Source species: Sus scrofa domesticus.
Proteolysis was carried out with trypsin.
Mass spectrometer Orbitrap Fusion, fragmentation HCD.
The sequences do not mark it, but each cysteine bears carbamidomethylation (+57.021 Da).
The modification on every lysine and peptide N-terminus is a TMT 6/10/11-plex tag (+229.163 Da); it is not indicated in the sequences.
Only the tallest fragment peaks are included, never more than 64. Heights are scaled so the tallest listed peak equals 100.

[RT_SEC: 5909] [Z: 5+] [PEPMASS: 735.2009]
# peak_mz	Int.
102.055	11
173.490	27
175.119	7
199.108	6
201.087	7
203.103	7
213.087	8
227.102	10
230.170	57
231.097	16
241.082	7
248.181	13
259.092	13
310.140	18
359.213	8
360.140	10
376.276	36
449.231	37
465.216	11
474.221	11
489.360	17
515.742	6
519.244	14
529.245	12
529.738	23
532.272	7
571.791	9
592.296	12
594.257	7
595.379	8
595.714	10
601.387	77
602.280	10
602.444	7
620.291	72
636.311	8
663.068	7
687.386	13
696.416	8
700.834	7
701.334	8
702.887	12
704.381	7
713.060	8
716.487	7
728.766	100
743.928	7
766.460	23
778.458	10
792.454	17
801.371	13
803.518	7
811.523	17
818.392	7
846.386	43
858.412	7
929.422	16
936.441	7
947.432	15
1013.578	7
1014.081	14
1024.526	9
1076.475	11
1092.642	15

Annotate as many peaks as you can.
102.055  Imm-E
199.108  internal TP
201.087  internal EA
203.103  internal ET-CO
213.087  internal ET-H2O
227.102  internal PE
230.170  tag ion
231.097  internal ET
241.082  internal EE-H2O
259.092  internal EE
359.213  b1+
360.140  internal ETE
376.276  y1+
519.244  b2+
592.296  a3+
595.379  y10+++
595.714  y10+++ 13C
601.387  y4+
602.280  b3-H2O+
620.291  b3+
696.416  y13+++
728.766  y14+++
766.460  y15+++
811.523  y6+
818.392  a5+
846.386  b5+
929.422  b6-H2O+
947.432  b6+
1076.475  b7+
1092.642  y14++

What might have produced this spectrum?
ECTPETEEAVLPTSDEEKKPIPGAK (very strong)

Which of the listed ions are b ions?
b1, b2, b3, b5, b6 and b7.

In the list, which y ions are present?
y1, y4, y6, y10, y13, y14 and y15.

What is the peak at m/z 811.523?
Identity of m/z 811.523: y6+ - the last 6 residues (PIPGAK), charge 1+.